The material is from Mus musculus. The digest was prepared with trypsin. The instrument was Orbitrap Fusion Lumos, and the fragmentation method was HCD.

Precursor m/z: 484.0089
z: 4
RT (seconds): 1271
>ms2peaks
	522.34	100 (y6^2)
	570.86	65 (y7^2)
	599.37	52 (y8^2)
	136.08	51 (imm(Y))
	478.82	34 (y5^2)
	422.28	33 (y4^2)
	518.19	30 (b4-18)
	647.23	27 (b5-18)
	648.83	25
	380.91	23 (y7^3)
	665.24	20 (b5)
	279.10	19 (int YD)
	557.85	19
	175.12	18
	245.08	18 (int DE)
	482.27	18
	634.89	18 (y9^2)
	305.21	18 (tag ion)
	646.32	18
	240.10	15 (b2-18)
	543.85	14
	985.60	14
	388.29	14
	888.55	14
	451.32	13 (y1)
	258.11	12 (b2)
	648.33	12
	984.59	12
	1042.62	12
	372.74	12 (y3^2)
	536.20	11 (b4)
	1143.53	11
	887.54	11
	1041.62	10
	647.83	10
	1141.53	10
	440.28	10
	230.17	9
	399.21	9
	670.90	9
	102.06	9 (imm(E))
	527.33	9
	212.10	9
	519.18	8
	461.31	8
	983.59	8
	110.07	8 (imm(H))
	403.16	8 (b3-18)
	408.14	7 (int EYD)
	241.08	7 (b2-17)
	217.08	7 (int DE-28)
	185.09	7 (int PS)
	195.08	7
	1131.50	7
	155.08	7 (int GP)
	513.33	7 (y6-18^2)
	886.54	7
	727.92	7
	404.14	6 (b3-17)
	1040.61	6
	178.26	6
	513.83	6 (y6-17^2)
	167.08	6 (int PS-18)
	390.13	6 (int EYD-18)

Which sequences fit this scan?
QEYDEAGPSIVHRK[+304.2071]
Confidence: secure
Close rivals: -

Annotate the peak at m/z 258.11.
m/z 258.11 = b2; the first 2 residues (QE), charge 1+.

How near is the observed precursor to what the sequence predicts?
The deviation from the calculated m/z of 484.0079 is +2.0 ppm.